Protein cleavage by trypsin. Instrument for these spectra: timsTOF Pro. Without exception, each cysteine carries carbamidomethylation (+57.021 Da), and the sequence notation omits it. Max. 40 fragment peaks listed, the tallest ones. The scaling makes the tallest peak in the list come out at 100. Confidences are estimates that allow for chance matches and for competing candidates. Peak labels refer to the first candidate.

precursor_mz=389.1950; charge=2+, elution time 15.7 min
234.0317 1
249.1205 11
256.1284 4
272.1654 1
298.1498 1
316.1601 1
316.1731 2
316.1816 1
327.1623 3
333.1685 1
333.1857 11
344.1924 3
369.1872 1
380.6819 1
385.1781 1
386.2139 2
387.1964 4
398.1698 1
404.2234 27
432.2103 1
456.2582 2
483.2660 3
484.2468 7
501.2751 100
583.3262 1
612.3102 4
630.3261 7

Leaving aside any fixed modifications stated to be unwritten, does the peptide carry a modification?
Negative.

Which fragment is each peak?
249.12 is a2, 256.13 is internal PAS, 316.16 is y3-17, 333.19 is y3, 380.68 is precursor-17^2+, 386.21 is y4-18, 387.20 is y4-17, 404.22 is y4, 483.27 is y5-18, 484.25 is y5-17, 501.28 is y5, 612.31 is y6-18, 630.33 is y6

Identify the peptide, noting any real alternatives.
FEPASAR (99%)

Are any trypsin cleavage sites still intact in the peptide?
No missed sites.

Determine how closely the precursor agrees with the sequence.
The calculated m/z equals 389.1981; accordingly, the error equals -8.0 ppm.